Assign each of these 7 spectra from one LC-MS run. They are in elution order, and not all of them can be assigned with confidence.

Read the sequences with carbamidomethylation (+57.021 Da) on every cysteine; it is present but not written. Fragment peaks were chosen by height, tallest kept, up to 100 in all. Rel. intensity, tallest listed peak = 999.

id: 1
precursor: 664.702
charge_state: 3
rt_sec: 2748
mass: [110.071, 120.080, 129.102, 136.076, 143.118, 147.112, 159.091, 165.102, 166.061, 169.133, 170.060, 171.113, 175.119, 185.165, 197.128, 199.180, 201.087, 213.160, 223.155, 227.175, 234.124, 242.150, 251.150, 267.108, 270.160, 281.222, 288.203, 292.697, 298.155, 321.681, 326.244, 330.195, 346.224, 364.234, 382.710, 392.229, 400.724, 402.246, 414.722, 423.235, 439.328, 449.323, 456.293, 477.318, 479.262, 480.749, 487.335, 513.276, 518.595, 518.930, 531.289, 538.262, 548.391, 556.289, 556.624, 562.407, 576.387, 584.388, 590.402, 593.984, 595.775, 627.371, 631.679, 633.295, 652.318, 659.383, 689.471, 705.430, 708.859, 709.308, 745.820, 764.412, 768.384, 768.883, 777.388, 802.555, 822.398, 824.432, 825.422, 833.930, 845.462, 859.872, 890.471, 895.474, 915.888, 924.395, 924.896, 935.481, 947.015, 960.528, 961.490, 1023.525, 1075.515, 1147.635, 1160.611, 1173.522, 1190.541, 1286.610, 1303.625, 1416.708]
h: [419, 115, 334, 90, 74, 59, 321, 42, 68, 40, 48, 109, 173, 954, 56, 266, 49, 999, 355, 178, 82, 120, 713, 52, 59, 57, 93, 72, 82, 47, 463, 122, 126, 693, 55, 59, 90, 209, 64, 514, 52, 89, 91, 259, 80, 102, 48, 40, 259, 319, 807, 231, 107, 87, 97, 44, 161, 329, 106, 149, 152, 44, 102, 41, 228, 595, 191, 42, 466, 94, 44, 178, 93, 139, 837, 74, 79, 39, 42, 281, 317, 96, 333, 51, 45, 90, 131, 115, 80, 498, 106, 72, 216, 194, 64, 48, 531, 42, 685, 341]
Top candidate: VILLHLIDDDWKENLR
Confidence: very strong, 99%
Close rivals: none in contention
Assigned peaks:
| m/z | ion |
|---|---|
| 110.071 | imm H |
| 159.091 | imm W |
| 175.119 | y1 |
| 185.165 | a2 |
| 199.180 | int. IL-28 |
| 213.160 | b2 |
| 223.155 | int. LH-28 |
| 227.175 | int. IL |
| 251.150 | int. LH |
| 288.203 | y2 |
| 321.681 | y5-17^2 |
| 326.244 | b3 |
| 330.195 | y5^2 |
| 364.234 | int. LLH |
| 402.246 | y3 |
| 414.722 | y6-17^2 |
| 423.235 | y6^2 |
| 439.328 | b4 |
| 477.318 | int. ILLH |
| 479.262 | int. HLID |
| 480.749 | y7^2 |
| 513.276 | y4-18 |
| 531.289 | y4 |
| 538.262 | y8^2 |
| 548.391 | a5 |
| 556.289 | y13^3 |
| 556.624 | y13^3 13C |
| 576.387 | b5 |
| 593.984 | y14^3 |
| 595.775 | y9^2 |
| 631.679 | y15^3 |
| 652.318 | y10^2 |
| 659.383 | y5 |
| 689.471 | b6 |
| 708.859 | y11^2 |
| 768.384 | y12-18^2 |
| 768.883 | y12-18^2 13C |
| 777.388 | y12^2 |
| 802.555 | b7 |
| 825.422 | y13-17^2 |
| 833.930 | y13^2 |
| 845.462 | y6 |
| 890.471 | y14^2 |
| 947.015 | y15^2 |
| 1075.515 | y8 |
| 1147.635 | b10 |
| 1173.522 | y9-17 |
| 1190.541 | y9 |
| 1286.610 | y10-17 |
| 1303.625 | y10 |
| 1416.708 | y11 |

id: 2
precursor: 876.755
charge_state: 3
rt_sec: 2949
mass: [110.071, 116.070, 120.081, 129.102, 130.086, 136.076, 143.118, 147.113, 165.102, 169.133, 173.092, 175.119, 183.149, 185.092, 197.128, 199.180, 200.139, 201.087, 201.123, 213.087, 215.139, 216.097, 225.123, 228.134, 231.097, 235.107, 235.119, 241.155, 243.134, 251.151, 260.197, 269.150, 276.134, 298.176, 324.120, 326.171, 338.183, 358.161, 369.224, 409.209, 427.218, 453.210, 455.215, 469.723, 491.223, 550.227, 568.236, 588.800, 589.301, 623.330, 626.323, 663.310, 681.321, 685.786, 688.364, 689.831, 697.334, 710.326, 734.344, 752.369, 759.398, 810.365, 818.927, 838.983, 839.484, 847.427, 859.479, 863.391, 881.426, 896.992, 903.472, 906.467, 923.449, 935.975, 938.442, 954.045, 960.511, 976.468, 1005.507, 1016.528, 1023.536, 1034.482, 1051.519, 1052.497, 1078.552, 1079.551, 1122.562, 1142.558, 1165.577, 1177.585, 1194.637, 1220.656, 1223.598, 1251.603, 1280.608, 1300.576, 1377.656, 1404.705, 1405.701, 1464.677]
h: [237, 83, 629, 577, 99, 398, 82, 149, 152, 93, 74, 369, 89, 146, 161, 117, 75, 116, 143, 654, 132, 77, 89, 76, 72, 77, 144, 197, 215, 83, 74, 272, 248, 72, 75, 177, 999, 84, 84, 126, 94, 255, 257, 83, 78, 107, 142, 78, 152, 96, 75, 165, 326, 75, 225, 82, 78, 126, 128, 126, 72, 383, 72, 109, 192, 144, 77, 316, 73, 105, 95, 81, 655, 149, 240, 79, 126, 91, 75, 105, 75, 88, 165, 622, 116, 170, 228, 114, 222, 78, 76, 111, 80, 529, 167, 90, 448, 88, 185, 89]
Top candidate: FQLPHEGELAEPDIEIELDDYR
Confidence: moderate, 65%
Close rivals: FQLPHEGEIAEPDIEIELDDYR - very weak, 35%
I/L variants: identical fragment masses.
Assigned peaks (best match):
| m/z | ion |
|---|---|
| 110.071 | imm H |
| 120.081 | imm F |
| 136.076 | imm Y |
| 173.092 | int. AE-28 |
| 175.119 | y1 |
| 185.092 | int. PD-28 |
| 201.087 | int. AE |
| 213.087 | int. PD |
| 215.139 | int. EL-28 |
| 225.123 | int. EL-18 |
| 235.119 | int. PH |
| 243.134 | int. EL |
| 276.134 | b2 |
| 326.171 | int. PDI |
| 338.183 | y2 |
| 358.161 | int. DIE |
| 453.210 | y3 |
| 455.215 | int. EPDI |
| 469.723 | b8^2 |
| 550.227 | y4-18 |
| 568.236 | y4 |
| 623.330 | b5 |
| 663.310 | y5-18 |
| 681.321 | y5 |
| 752.369 | b6 |
| 810.365 | y6 |
| 923.449 | y7 |
| 938.442 | b8 |
| 1051.519 | b9 |
| 1052.497 | y8 |
| 1122.562 | b10 |
| 1165.577 | y9 |
| 1251.603 | b11 |
| 1280.608 | y10 |
| 1377.656 | y11 |

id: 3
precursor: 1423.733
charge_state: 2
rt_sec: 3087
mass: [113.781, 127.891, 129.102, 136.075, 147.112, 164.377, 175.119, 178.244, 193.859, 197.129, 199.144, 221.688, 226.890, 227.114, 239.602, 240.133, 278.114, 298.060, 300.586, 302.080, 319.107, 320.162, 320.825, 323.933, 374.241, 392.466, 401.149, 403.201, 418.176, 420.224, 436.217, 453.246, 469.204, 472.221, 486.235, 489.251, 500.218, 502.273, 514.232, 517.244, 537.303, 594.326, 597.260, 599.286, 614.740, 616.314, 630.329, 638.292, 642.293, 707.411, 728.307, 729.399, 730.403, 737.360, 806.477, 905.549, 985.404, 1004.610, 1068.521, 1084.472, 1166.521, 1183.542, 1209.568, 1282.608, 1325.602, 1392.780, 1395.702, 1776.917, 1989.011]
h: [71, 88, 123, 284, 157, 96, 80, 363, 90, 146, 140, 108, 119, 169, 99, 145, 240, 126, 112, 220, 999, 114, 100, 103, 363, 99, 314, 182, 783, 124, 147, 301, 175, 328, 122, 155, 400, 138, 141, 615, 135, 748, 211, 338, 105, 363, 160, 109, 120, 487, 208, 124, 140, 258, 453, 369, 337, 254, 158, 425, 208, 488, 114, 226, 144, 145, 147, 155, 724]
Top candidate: NGM[+15.9949]VVVLQPDGAQQMQEVVVIGYGAVK via the M+1 peak
Confidence: strong, 90%
Close rivals: none in contention
Assigned peaks:
| m/z | ion |
|---|---|
| 129.102 | y1-18 |
| 136.075 | imm Y |
| 147.112 | y1 |
| 199.144 | int. VV |
| 278.114 | int. GYG |
| 302.080 | b3-17 |
| 319.107 | b3 |
| 374.241 | y4 |
| 401.149 | b4-17 |
| 403.201 | int. GM[+15.9949]VV |
| 418.176 | b4 |
| 453.246 | b5-64 |
| 469.204 | int. PDGAQ |
| 489.251 | a5 |
| 500.218 | b5-17 |
| 517.244 | b5 |
| 537.303 | y5 |
| 594.326 | y6 |
| 597.260 | int. PDGAQQ |
| 599.286 | b6-17 |
| 616.314 | b6 |
| 707.411 | y7 |
| 729.399 | b7 |
| 730.403 | b7 13C |
| 806.477 | y8 |
| 905.549 | y9 |
| 1004.610 | y10 |
| 1776.917 | y17 |
| 1989.011 | y19 |

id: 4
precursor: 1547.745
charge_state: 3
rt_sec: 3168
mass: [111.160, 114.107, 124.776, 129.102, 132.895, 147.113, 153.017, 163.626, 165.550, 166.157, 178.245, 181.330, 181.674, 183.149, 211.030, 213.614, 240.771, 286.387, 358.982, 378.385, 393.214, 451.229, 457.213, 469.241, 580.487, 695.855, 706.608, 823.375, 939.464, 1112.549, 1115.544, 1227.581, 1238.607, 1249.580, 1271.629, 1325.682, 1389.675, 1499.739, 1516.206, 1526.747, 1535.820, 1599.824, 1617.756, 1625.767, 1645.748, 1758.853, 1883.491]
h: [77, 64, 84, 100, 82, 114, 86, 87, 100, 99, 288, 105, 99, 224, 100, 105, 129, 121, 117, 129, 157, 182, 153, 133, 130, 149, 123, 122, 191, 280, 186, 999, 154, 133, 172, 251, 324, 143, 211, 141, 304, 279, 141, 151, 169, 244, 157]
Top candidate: RPYQYLYQDPTGYIFM[+15.9949]NQETFEQIPIPLHQITGADYM[+15.9949]K
Confidence: weak, 60%
Close rivals: something else - weak, 40%
Assigned peaks:
| m/z | ion |
|---|---|
| 129.102 | y1-18 |
| 147.113 | y1 |
| 393.214 | y3-64 |
| 457.213 | y3 |
| 1112.549 | b8 |
| 1115.544 | y10-64 |
| 1227.581 | b9 |
| 1325.682 | y12-64 |
| 1389.675 | y12 |
| 1535.820 | y14-64 |
| 1599.824 | y14 |
| 1617.756 | b26-18^2 |
| 1645.748 | b13 |
| 1758.853 | b14 |

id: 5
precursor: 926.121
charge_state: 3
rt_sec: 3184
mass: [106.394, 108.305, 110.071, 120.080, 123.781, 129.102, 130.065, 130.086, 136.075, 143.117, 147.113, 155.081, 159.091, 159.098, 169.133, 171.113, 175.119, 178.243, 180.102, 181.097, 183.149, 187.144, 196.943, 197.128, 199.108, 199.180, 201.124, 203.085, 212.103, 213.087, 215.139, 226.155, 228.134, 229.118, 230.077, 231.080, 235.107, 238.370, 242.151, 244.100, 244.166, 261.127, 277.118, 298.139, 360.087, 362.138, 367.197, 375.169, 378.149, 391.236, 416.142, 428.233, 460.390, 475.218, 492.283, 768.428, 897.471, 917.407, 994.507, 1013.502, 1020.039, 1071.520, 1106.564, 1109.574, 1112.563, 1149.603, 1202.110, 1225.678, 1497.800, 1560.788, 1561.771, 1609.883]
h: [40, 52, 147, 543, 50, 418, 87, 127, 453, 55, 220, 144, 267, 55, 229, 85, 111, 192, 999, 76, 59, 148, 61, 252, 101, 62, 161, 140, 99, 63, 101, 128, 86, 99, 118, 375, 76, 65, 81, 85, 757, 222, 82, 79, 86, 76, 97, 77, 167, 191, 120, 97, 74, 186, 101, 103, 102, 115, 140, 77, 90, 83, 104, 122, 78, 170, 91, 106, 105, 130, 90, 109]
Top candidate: LM[+15.9949]NDADLQWLGMM[+15.9949]SKLEYLTFPK
Confidence: weak, 60%
Close rivals: LM[+15.9949]NDADLQWLGM[+15.9949]MSKLEYLTFPK - very weak, 35%
The site of the modification is ambiguous.
Assigned peaks (best match):
| m/z | ion |
|---|---|
| 120.080 | imm F |
| 129.102 | y1-18 |
| 130.086 | y1-17 |
| 136.075 | imm Y |
| 147.113 | y1 |
| 159.091 | imm W |
| 197.128 | b2-64 |
| 226.155 | y2-18 |
| 244.166 | y2 |
| 261.127 | b2 |
| 375.169 | b3 |
| 391.236 | y3 |
| 416.142 | int. NDAD |
| 428.233 | int. LQW |
| 492.283 | y4 |
| 768.428 | y6 |
| 897.471 | y7 |
| 917.407 | b8 |
| 994.507 | y16^2 |
| 1225.678 | y10 |
| 1560.788 | y13 |

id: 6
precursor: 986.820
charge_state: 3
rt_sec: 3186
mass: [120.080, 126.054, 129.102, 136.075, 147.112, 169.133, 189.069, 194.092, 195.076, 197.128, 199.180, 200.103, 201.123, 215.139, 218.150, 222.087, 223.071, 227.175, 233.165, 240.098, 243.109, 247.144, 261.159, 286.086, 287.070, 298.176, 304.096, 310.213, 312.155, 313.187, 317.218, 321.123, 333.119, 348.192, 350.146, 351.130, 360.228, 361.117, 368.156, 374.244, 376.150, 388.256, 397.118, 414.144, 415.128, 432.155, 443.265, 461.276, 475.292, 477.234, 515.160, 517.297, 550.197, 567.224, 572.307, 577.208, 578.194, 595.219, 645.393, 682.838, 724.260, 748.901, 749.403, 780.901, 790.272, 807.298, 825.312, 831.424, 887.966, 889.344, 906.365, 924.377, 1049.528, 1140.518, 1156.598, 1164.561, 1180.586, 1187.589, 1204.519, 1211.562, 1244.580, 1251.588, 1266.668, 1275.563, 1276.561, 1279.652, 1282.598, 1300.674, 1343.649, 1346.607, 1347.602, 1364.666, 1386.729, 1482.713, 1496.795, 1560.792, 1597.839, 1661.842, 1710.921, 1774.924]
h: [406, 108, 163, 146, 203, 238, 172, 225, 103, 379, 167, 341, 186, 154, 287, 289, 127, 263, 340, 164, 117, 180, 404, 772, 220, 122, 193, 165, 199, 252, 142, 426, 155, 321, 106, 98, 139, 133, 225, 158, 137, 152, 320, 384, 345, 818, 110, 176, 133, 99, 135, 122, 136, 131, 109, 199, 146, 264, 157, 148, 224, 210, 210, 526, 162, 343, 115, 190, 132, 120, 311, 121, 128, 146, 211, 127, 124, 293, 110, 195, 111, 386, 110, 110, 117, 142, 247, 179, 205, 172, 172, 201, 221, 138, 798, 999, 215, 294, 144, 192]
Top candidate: [+42.0106]-M[+15.9949]NQYETVFILTPVLSDEQM[+15.9949]KEAVAK
Confidence: very strong, 99%
Close rivals: none in contention
Assigned peaks:
| m/z | ion |
|---|---|
| 120.080 | imm F |
| 129.102 | y1-18 |
| 136.075 | imm Y |
| 147.112 | y1 |
| 169.133 | int. PV-28 |
| 197.128 | int. PV |
| 199.180 | int. IL-28 |
| 201.123 | y2-17 |
| 215.139 | int. LT |
| 218.150 | y2 |
| 227.175 | int. IL |
| 233.165 | int. FI-28 |
| 240.098 | b2-64 |
| 243.109 | int. NQ |
| 247.144 | int. VF |
| 261.159 | int. FI |
| 286.086 | b2-18 |
| 287.070 | b2-17 |
| 298.176 | int. TPV |
| 304.096 | b2 |
| 310.213 | int. PVL |
| 317.218 | y3 |
| 348.192 | int. TVF |
| 360.228 | int. VFI |
| 368.156 | b3-64 |
| 374.244 | int. FIL |
| 388.256 | y4 |
| 414.144 | b3-18 |
| 415.128 | b3-17 |
| 432.155 | b3 |
| 461.276 | int. TVFI |
| 475.292 | int. FILT |
| 477.234 | int. ETVF |
| 517.297 | y5 |
| 567.224 | a4 |
| 577.208 | b4-18 |
| 578.194 | b4-17 |
| 595.219 | b4 |
| 645.393 | y6 |
| 682.838 | y12^2 |
| 724.260 | b5 |
| 748.901 | y14-64^2 |
| 749.403 | y14-64^2 13C |
| 780.901 | y14^2 |
| 807.298 | b6-18 |
| 825.312 | b6 |
| 831.424 | y15^2 |
| 887.966 | y16^2 |
| 906.365 | b7-18 |
| 924.377 | b7 |
| 1049.528 | y9 |
| 1164.561 | y10 |
| 1187.589 | y11-64 |
| 1251.588 | y11 |
| 1300.674 | y12-64 |
| 1364.666 | y12 |
| 1496.795 | y14-64 |
| 1560.792 | y14 |
| 1597.839 | y15-64 |
| 1661.842 | y15 |
| 1710.921 | y16-64 |
| 1774.924 | y16 |

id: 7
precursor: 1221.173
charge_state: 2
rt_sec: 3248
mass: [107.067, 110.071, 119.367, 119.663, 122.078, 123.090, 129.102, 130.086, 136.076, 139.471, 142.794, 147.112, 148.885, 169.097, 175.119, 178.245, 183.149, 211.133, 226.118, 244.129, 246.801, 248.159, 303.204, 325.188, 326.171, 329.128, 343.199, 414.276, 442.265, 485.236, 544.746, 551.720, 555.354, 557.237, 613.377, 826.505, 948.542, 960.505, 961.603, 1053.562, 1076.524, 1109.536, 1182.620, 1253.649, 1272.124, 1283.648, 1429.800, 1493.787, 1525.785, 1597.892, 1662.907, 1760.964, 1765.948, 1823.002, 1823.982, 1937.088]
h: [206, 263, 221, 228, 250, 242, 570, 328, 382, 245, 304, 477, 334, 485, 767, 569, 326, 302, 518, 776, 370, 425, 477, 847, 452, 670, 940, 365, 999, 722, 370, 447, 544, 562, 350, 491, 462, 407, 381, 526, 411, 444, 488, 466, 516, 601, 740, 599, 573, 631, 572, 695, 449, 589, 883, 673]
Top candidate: DKVVIGPAPAPITEYELM[+15.9949]IAGIK
Confidence: strong, 90%
Close rivals: none in contention
Assigned peaks:
| m/z | ion |
|---|---|
| 129.102 | y1-18 |
| 130.086 | y1-17 |
| 136.076 | imm Y |
| 147.112 | y1 |
| 226.118 | b2-18 |
| 244.129 | b2 |
| 325.188 | b3-18 |
| 326.171 | b3-17 |
| 343.199 | b3 |
| 442.265 | b4 |
| 555.354 | b5 |
| 826.505 | y8-64 |
| 948.542 | b10 |
| 1053.562 | y9 |
| 1182.620 | y10 |
| 1283.648 | y11 |
| 1493.787 | y13 |
| 1823.002 | y18-64 |

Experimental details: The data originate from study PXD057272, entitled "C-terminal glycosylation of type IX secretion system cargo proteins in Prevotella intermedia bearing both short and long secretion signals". The origin of the sample is Prevotella intermedia ATCC 25611 = DSM 20706. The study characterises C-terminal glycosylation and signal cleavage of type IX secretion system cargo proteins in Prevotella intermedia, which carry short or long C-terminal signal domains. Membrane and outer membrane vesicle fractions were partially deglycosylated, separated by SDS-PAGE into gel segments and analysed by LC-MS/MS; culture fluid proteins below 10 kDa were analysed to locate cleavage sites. The sample was digested using trypsin. Measured on Orbitrap Fusion Lumos.